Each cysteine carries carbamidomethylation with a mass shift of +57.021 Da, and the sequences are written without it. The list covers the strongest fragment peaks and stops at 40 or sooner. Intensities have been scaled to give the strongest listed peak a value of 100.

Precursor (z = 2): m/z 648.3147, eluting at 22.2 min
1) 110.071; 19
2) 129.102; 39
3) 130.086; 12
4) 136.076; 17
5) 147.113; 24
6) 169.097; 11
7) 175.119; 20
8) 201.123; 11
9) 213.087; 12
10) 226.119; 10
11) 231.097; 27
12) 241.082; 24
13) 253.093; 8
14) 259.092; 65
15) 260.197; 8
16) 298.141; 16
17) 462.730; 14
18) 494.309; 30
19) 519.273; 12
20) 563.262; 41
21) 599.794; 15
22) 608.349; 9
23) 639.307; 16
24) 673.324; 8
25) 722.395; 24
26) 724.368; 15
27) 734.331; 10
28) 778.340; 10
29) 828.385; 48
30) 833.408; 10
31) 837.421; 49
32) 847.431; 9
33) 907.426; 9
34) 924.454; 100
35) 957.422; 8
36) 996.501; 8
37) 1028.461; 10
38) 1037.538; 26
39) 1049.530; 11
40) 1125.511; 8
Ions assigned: 147.113 y1, 260.197 y2, 494.309 y4, 608.349 y5, 722.395 y6, 837.421 y7, 924.454 y8, 462.730 y8++, 1037.538 y9, 519.273 y9++, 259.092 b2, 129.102 y1-H2O, 130.086 y1-NH3, 907.426 y8-NH3, 241.082 b2-H2O, 231.097 a2, 639.307 parent-H2O++, 201.123 internal IS, 110.071 H immonium
Interpretation: EEISDNNPHLK (near certain, 99%)
Modified residues: none | Formula: C54H86N16O21 | Error: -0.4 ppm | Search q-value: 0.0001 | Organism: Mus musculus | Residues the ladder does not order: P8-H9

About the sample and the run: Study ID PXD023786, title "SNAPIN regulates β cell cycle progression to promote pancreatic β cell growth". The sample analysed here came from Mus musculus. Sample details: strain: Min6; material: pancreatic beta cell line cells; treatment: anti-Flag pull-down; extract: Flag immunoprecipitation eluate. The proteins had been digested by trypsin. Measured on Orbitrap Fusion Lumos (HCD).